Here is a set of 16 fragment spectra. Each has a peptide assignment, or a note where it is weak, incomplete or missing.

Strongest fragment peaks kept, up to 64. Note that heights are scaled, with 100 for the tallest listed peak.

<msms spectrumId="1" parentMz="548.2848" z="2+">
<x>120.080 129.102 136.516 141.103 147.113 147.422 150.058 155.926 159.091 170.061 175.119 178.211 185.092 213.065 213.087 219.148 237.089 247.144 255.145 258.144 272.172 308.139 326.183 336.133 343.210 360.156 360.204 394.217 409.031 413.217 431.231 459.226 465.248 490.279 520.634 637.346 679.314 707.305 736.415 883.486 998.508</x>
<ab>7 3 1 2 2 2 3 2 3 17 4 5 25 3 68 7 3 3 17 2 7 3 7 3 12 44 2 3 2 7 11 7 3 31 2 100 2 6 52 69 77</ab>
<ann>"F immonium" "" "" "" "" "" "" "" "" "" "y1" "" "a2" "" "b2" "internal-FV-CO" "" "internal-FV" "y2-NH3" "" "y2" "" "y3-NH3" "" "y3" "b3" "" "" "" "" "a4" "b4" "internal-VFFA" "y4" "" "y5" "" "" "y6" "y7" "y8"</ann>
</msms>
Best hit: PDFVFFAPR
Match confidence: very strong
Mods: none | Matched intensity: 88% | Bonds covered: 8 of 8 | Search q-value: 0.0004 | Specificity: one end was not made by the enzyme | Order not shown by the fragments: none

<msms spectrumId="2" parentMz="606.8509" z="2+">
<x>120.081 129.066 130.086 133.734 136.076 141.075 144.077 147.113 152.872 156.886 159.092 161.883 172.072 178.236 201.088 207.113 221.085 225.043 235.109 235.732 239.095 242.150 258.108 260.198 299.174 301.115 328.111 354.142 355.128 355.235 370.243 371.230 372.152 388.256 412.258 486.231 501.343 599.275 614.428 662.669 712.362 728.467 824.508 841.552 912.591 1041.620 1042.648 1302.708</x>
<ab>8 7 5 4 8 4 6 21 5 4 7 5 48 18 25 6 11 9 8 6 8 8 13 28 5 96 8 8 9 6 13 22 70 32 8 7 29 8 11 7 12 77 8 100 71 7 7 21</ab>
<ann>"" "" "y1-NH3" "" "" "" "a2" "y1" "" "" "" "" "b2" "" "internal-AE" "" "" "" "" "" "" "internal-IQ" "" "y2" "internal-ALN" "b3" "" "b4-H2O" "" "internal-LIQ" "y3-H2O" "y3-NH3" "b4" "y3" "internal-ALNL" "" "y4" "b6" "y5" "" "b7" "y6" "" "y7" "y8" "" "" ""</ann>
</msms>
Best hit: [Carbamyl]-GAEALNLIQLK
Match confidence: strong
Mods: carbamylation on the N-terminus | Matched intensity: 77% | Bonds covered: 9 of 10 | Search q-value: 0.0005 | Species: Trichoplusia ni | Order not shown by the fragments: G1-A2

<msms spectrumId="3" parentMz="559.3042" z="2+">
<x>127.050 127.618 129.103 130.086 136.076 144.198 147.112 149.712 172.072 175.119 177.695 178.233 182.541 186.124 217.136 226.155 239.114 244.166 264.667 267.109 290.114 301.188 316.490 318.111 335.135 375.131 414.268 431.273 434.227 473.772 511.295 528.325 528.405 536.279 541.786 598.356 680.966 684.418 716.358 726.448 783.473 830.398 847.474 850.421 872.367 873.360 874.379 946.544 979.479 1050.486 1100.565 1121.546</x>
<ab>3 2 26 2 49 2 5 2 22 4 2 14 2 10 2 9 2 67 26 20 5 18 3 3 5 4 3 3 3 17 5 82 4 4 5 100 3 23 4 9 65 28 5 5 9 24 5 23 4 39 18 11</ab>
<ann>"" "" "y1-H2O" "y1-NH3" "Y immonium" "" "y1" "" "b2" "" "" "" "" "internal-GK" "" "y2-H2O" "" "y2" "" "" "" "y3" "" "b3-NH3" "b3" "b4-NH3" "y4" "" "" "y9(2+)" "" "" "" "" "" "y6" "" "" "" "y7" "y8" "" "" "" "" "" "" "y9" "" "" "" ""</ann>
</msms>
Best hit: GNYGKPSIGPK
Match confidence: very strong
Mods: none | Matched intensity: 54% | Bonds covered: 8 of 10 | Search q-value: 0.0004 | Specificity: one end was not made by the enzyme | Order not shown by the fragments: G1-N2, P6-S7

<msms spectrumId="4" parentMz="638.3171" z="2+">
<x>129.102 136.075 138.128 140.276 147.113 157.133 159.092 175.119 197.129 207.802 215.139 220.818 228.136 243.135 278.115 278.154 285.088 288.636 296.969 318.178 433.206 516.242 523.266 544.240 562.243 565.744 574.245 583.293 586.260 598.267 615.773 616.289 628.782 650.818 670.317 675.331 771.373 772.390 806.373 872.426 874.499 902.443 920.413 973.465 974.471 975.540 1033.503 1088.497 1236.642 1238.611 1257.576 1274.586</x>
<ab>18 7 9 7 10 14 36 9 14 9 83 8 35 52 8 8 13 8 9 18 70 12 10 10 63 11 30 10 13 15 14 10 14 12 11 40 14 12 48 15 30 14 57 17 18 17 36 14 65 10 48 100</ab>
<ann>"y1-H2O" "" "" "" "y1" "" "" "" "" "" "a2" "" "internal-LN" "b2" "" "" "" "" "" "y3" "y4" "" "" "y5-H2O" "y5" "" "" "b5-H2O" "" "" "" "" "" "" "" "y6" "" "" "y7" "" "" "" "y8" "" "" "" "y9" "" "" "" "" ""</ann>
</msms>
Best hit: ELLNMLEN[Deamidated]GNK
Match confidence: very strong
Mods: deamidation on N8 | Matched intensity: 45% | Bonds covered: 8 of 10 | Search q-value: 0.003 | Order not shown by the fragments: E1-L2, G9-N10

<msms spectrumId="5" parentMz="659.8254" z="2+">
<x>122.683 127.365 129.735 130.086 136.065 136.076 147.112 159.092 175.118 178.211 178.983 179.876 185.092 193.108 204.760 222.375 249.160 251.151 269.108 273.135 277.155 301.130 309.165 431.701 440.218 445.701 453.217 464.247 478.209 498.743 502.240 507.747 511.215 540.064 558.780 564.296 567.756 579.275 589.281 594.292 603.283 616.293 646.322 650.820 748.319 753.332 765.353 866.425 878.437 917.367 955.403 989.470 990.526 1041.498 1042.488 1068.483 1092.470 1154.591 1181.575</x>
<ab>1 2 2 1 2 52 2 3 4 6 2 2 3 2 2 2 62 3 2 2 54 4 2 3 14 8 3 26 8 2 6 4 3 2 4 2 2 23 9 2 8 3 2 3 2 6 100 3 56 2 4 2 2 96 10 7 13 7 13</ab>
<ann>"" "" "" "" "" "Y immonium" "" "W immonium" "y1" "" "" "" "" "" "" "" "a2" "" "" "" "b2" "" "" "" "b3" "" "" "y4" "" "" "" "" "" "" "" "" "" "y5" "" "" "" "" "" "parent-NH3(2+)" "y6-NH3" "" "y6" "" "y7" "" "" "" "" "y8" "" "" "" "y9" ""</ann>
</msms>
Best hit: YLYIWDTTSR at M+1
Match confidence: strong
Mods: none | Matched intensity: 74% | Bonds covered: 7 of 9 | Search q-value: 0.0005 | Species: Trichoplusia ni | Order not shown by the fragments: T7-S9

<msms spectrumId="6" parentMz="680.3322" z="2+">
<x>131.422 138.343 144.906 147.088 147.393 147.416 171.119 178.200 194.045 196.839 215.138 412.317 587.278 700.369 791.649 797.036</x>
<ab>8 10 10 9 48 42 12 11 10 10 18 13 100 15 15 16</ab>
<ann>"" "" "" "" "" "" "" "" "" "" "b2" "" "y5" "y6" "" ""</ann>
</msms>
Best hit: LTSNQDLPNNDK at M+1
Match confidence: strong
Mods: none | Matched intensity: 38% | Bonds covered: 3 of 11 | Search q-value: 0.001 | Species: Trichoplusia ni | Order not shown by the fragments: L1-T2, S3-D6, P8-K12

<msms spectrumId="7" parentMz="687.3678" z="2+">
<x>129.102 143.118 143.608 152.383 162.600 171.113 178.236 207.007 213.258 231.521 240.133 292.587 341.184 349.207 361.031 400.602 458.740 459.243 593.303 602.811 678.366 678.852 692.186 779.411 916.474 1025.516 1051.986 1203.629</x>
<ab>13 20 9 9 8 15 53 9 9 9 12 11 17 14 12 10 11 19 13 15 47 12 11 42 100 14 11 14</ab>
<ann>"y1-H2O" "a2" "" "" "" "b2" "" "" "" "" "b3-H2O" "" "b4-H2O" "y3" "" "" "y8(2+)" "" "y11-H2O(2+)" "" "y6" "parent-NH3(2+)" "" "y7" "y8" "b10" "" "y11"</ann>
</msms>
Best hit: VASTVHTTIDTTK
Match confidence: strong
Mods: none | Matched intensity: 64% | Bonds covered: 5 of 12 | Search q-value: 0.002 | Species: Trichoplusia ni | Specificity: one end was not made by the enzyme | Order not shown by the fragments: V1-A2, S3-V5, T8-D10, T11-K13

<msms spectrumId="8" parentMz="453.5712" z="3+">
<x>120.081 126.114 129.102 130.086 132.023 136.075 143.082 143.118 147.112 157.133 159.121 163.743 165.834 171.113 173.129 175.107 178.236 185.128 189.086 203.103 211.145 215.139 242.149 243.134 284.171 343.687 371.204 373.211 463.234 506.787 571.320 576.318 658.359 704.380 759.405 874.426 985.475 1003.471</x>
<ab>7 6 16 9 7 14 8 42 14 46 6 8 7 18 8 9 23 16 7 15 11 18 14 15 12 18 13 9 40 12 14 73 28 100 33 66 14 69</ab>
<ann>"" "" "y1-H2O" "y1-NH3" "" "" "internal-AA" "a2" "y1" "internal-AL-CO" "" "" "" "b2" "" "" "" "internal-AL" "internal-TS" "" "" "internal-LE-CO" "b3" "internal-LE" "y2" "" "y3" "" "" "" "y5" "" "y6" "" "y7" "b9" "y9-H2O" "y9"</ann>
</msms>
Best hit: VAALEDTSSLSHK at M+1
Match confidence: very strong
Mods: none | Matched intensity: 56% | Bonds covered: 10 of 12 | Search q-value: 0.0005 | Species: Trichoplusia ni | Order not shown by the fragments: V1-A2, E5-D6

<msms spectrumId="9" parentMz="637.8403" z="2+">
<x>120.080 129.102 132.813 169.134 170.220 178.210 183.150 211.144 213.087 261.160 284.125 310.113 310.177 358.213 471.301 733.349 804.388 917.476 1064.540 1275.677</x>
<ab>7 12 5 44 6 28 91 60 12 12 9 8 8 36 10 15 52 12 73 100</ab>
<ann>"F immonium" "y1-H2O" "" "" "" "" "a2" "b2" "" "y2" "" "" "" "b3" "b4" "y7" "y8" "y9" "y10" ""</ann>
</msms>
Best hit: PIFLAADANTNK
Match confidence: strong
Mods: none | Matched intensity: 63% | Bonds covered: 5 of 11 | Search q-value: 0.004 | Species: Trichoplusia ni | Order not shown by the fragments: P1-I2, A6-T10, N11-K12

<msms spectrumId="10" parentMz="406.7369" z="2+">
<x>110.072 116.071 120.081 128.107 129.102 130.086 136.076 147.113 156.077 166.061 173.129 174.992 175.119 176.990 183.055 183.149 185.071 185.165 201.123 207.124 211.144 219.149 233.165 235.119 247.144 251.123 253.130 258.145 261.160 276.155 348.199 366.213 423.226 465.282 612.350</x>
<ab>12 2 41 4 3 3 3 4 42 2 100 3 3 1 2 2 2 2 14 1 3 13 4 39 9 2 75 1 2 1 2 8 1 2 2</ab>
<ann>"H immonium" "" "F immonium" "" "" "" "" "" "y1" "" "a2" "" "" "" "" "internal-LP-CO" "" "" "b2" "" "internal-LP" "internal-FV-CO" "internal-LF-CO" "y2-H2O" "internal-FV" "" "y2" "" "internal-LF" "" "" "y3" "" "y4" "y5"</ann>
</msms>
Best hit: SLFVLPH
Match confidence: strong
Mods: none | Matched intensity: 90% | Bonds covered: 5 of 6 | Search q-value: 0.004 | Specificity: one end was not made by the enzyme | Order not shown by the fragments: S1-L2

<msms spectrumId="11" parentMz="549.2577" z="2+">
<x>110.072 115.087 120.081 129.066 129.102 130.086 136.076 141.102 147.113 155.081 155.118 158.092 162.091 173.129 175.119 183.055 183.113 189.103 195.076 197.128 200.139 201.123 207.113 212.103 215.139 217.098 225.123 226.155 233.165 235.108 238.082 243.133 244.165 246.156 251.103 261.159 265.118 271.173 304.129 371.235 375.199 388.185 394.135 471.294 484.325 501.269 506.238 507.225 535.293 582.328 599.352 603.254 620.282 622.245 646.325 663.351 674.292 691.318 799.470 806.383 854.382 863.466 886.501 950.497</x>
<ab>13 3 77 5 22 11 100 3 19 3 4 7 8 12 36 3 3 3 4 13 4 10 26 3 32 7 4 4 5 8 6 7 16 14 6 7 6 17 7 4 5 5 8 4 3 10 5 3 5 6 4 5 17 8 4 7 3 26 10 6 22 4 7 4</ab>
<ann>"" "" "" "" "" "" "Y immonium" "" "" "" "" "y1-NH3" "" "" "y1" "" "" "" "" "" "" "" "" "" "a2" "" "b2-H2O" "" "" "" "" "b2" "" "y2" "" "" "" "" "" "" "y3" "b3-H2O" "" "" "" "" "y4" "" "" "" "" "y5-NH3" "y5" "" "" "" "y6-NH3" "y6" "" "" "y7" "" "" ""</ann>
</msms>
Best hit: ELYANMEAR at M+1
Match confidence: very strong
Mods: none | Matched intensity: 40% | Bonds covered: 7 of 8 | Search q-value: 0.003 | Order not shown by the fragments: E1-L2

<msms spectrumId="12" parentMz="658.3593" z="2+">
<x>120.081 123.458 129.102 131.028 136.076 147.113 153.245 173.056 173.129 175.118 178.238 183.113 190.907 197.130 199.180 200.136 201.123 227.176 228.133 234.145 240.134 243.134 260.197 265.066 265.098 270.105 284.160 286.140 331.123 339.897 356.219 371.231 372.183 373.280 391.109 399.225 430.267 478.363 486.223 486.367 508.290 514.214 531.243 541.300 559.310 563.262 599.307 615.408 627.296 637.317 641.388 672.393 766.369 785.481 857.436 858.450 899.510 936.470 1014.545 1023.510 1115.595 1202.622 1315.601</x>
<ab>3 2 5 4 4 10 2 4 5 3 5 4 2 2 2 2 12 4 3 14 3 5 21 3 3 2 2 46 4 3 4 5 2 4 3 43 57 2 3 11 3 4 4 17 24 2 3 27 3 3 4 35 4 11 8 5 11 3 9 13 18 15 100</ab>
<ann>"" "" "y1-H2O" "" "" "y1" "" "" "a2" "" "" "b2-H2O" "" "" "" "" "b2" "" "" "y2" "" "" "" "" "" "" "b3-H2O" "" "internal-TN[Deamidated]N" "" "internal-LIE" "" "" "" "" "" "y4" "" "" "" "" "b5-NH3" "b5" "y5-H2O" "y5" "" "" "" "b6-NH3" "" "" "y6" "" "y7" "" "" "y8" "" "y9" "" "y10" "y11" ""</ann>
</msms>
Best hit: LSTN[Deamidated]NLIEPVSK
Match confidence: strong
Mods: deamidation on N4 | Matched intensity: 42% | Bonds covered: 10 of 11 | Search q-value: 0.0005 | Order not shown by the fragments: P9-V10

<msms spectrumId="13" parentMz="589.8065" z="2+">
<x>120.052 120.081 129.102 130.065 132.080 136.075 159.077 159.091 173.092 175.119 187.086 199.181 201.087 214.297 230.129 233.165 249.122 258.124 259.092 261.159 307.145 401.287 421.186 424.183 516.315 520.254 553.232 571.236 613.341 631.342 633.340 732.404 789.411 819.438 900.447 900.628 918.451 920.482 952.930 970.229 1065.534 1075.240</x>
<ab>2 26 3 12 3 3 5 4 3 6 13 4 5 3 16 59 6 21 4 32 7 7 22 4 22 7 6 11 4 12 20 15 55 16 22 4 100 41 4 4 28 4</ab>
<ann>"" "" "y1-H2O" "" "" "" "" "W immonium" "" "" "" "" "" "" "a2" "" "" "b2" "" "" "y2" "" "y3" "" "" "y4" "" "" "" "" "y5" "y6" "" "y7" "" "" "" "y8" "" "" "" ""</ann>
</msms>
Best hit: AWTSVLVNC[Carbamidomethyl]K at M+1
Match confidence: very strong
Mods: carbamidomethylation on C9 | Matched intensity: 27% | Bonds covered: 7 of 9 | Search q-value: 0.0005 | Order not shown by the fragments: A1-W2, C9-K10

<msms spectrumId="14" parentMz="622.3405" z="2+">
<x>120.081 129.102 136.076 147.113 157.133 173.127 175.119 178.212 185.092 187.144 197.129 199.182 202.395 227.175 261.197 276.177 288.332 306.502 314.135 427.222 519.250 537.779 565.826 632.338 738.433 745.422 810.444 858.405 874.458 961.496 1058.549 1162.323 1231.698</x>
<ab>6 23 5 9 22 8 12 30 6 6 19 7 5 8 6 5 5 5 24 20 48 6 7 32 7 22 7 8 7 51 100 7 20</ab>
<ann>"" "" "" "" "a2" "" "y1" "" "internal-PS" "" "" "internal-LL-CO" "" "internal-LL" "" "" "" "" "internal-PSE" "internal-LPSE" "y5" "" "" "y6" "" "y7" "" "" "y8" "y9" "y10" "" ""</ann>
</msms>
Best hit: ALPSELLSAADR at M+1
Match confidence: very strong
Mods: none | Matched intensity: 65% | Bonds covered: 7 of 11 | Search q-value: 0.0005 | Species: Trichoplusia ni | Order not shown by the fragments: A1-L2, S8-D11

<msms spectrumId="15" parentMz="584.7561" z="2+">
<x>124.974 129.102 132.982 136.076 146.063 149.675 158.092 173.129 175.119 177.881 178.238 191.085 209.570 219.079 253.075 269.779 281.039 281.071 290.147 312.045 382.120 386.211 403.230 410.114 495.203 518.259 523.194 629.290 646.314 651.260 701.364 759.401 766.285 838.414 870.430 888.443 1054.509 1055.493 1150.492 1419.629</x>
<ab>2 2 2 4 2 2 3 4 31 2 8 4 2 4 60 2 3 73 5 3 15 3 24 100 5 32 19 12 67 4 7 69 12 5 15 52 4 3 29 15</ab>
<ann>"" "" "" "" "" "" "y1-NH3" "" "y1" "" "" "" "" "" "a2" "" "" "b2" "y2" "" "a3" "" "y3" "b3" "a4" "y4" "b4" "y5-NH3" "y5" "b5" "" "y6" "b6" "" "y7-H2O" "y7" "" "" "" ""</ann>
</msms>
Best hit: C[Pyro-carbamidomethyl]HELQDIDR
Match confidence: moderate

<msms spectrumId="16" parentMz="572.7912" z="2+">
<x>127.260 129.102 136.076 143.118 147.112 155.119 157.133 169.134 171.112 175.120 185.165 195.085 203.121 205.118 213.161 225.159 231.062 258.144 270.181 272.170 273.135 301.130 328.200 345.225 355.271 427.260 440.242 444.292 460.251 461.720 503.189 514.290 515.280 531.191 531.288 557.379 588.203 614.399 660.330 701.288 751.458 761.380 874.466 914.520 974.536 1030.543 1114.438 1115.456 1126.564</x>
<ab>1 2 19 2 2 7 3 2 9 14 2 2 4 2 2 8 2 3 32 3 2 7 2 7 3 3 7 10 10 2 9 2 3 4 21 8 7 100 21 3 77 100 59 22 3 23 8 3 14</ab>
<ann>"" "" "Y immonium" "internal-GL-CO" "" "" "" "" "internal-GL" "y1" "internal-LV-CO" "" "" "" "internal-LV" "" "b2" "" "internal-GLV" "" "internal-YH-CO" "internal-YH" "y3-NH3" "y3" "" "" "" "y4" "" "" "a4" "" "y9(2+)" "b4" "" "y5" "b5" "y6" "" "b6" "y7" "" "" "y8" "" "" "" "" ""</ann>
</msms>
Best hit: DN[Deamidated]YHGLVGIR
Match confidence: very strong
Mods: deamidation on N2 | Matched intensity: 52% | Bonds covered: 8 of 9 | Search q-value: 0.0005 | Species: Trichoplusia ni | Order not shown by the fragments: G8-I9

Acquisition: The study's record names Spodoptera frugiperda and Trichoplusia ni. The protease used was trypsin. Fragment peaks have been charge-reduced to 1+ wherever their charge could be determined.